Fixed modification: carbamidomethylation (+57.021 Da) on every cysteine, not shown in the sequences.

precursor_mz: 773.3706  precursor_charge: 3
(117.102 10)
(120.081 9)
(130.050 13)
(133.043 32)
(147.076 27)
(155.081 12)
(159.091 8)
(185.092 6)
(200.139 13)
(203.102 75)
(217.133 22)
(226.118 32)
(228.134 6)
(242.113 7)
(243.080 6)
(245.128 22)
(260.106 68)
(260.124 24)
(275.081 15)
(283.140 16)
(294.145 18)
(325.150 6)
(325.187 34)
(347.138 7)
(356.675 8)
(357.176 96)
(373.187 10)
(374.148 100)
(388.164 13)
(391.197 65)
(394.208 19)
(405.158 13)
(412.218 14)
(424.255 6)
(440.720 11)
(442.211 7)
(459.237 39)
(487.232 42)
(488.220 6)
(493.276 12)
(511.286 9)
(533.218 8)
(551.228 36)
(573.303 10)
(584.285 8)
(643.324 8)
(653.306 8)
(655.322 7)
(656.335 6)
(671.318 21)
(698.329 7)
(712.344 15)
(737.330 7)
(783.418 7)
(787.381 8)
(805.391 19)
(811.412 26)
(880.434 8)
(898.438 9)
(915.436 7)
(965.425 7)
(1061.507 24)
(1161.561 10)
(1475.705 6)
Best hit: VCNIPQVSVCPFQK[+72.0211]TMPGPS, probability 75%
Observed mass: 2317.090 Da
Matched peaks: imm F 120.08, imm C(cam) 133.04, PG internal 155.08, y2-H2O 185.09, NI-CO internal 200.14, y2 203.10, PF-CO internal 217.13, PQ internal 226.12, NI internal 228.13, y3-H2O 242.11, PF internal 245.13, b2 260.11, y3 260.12, CN internal 275.08, NIP internal 325.19, SVC internal 347.14, y4 357.18, PFQ internal 373.19, b3 374.15, CNI internal 388.16, CPF internal 405.16, PQVS internal 412.22, a4 459.24, b4 487.23, y5 488.22, PQVSV internal 511.29, CPFQ internal 533.22, PFQK[+72.0211] internal 573.30, b5 584.29, PQVSVC internal 671.32, b6 712.34, a7 783.42, PFQK[+72.0211]TM internal 805.39, b7 811.41, b8-H2O 880.43, b8 898.44, y10 1161.56

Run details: The study tests bulk oilseed protein isolates from rapeseed, cottonseed and soybean as cheap replacements for recombinant albumin in serum-free media for bovine muscle stem cells. The isolates were characterized by shotgun proteomics to relate their protein composition to their function in culture. Conditions of this sample: organism: Brassica napus; material: rapeseed protein isolate; extract: alkaline extraction, acid precipitation, soluble at pH 7.2, ultrafiltration 3 kDa. Digestion protease: trypsin. The mass spectrometer used was Orbitrap Exploris 480, with HCD as the fragmentation method.